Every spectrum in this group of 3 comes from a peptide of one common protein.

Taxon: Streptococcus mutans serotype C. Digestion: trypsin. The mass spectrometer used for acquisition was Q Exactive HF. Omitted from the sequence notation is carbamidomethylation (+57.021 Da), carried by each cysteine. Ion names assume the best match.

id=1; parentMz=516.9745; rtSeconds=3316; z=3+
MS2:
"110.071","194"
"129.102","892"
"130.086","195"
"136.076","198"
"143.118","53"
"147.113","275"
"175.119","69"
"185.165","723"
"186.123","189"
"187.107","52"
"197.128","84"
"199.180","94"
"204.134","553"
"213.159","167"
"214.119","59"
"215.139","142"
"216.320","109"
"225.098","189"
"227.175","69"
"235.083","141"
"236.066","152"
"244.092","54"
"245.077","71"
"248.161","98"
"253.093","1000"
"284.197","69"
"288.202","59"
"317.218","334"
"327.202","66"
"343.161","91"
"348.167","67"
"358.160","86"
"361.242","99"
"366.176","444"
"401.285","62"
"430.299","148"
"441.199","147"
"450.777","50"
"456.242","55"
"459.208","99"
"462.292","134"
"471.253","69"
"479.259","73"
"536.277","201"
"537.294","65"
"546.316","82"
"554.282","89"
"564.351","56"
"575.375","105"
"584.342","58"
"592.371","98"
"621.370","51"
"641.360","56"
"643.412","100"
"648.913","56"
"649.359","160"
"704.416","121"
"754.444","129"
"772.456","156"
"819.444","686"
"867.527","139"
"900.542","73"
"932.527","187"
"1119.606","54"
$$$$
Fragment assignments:
110.07: immonium H
129.10: y(1)-H2O+
130.09: y(1)-NH3+
147.11: y(1)+
185.17: int VI-CO
186.12: y(2)-H2O+
187.11: y(2)-NH3+
199.18: int LL-CO
204.13: y(2)+
213.16: int VI
214.12: int NV
225.10: a(2)+
227.18: int LL
235.08: b(2)-H2O+
244.09: int EN
253.09: b(2)+
284.20: int LLG
317.22: y(3)+
327.20: int NVI
343.16: int ENV
348.17: b(3)-H2O+
366.18: b(3)+
430.30: y(4)+
450.78: y(8)++
456.24: int ENVI
471.25: int KENV
479.26: b(4)+
536.28: b(5)+
592.37: y(11)++
621.37: a(6)+
643.41: y(6)+
648.91: y(12)++
649.36: b(6)+
754.44: y(7)-H2O+
772.46: y(7)+
900.54: y(8)+
1119.61: b(10)+
Putative IDs:
1) DHLLGLKENVIIGK: high, 99%

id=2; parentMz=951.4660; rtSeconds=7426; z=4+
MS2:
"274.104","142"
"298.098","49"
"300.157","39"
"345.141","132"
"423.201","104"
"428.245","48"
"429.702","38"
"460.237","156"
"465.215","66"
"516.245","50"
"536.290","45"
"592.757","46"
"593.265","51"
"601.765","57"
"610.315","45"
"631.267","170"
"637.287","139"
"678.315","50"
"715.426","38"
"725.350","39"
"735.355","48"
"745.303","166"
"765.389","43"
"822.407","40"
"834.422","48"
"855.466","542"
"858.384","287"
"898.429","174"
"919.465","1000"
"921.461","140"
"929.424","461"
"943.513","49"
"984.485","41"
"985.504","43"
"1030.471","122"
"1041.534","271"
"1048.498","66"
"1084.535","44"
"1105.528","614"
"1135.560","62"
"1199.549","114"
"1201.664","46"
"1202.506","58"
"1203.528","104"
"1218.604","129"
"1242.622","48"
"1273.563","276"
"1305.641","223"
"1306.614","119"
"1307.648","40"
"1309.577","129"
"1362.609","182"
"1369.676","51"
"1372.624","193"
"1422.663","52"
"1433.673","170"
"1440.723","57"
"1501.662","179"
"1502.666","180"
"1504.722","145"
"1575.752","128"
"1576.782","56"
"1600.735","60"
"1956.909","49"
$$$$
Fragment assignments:
274.10: int TGD
298.10: b(2)+
300.16: int AVE
345.14: int ATGD
423.20: y(3)+
429.70: b(7)++
460.24: y(8)++
465.22: b(8)++
516.25: y(9)-NH3++
536.29: y(4)+
592.76: b(11)-H2O++
593.27: b(11)-NH3++
601.77: b(11)++
631.27: b(5)+
637.29: b(12)++
678.32: b(13)-NH3++
745.30: b(6)+
765.39: y(6)+
822.41: y(7)+
855.47: y(8)-CH4SO+
858.38: b(7)+
919.47: y(8)+
929.42: b(8)+
1030.47: b(9)+
1041.53: y(10)-CH4SO+
1048.50: y(9)+
1105.53: y(10)+
1202.51: b(11)+
1218.60: y(11)+
1273.56: b(12)+
1305.64: y(12)+
1369.68: b(28)-NH3++
1372.62: b(13)+
1433.67: b(29)-H2O++
1501.66: b(14)+
1502.67: b(14)+ iso1
1504.72: y(14)+
1575.75: y(15)+
1600.74: b(15)+
1956.91: b(19)+
Putative IDs:
1) HCYGINLATGDAVEVGEAVGTIAAQSIGEPGTQLTM[Oxidation]R: high, 99%

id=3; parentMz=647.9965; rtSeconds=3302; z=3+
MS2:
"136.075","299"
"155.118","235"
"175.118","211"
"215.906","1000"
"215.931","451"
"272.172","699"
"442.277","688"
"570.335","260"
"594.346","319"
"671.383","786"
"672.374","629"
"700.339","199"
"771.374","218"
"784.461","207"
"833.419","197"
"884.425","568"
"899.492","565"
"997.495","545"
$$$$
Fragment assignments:
175.12: y(1)+
272.17: y(2)+
442.28: y(4)+
570.34: y(5)+
671.38: y(6)+
700.34: b(7)+
771.37: b(8)+
784.46: y(7)+
884.43: b(18)++
899.49: y(8)+
Putative IDs:
1) TFHTGGVASNADITQGLPR: high, 99%

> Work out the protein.
DNA-directed RNA polymerase subunit beta' (rpoC, Q8DS47).

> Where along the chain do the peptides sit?
HCYGINLATGDAVEVGEAVGTIAAQSIGEPGTQLTMR (902-938), TFHTGGVASNADITQGLPR (939-957), DHLLGLKENVIIGK (1159-1172).

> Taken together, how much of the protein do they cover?
Residues covered: 70; residues in the protein: 1209; coverage: 6%.